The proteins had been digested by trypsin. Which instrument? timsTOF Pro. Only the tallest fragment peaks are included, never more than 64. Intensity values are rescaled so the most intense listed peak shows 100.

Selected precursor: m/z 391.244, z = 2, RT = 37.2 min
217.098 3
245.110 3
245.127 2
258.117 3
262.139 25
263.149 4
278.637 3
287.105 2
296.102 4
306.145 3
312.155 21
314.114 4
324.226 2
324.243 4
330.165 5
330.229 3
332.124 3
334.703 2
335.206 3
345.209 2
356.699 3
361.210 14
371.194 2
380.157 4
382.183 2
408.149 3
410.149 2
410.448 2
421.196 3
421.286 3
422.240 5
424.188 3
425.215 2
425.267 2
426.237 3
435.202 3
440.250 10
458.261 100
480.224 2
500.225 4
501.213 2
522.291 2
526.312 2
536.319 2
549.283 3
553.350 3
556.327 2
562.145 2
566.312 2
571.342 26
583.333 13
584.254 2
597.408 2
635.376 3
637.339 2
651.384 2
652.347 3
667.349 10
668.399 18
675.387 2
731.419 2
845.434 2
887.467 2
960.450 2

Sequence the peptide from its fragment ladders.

A precursor at m/z 391.244 with charge 2+ means a neutral mass of 780.473 Da.

y ions, from the C-terminus, starting at water plus a proton (19.018):
y2 262.139: +243.121 = maybe D + K, or R + S; order not shown
y3 361.210: +99.071 = V
y4 458.261: +97.051 = P
y5 571.342: +113.081 = L/I
y6 668.399: +97.057 = P
The last y ion falls 113.08 short of MH+, which corresponds to L/I

Starting from a proton (1.007), the b series reads from the N-terminus:
b ion 324.226: +323.219 = residues left unassigned
b ion 421.286: +97.060 = P
b ion 635.376: +214.090 = maybe D + V; order not shown
What is left from the last b ion to MH+ less water: 128.09 = K

Across the two ladders, b 635.376 to the complement of y 262.139: 115.03 = D

The matched sequence, LPIPVDK, has a theoretical mass of 780.475 Da. The ladders do not distinguish L from I.

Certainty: 0.98
Marked peaks: y2 262.139, y3 361.210, y4 458.261, y5 571.342, y6 668.399, y6^2 334.703, b3 324.226, b4 421.286, b6 635.376, y2-NH3 245.110, y4-H2O 440.250, int. PVD 312.155, int. PIPVD 522.291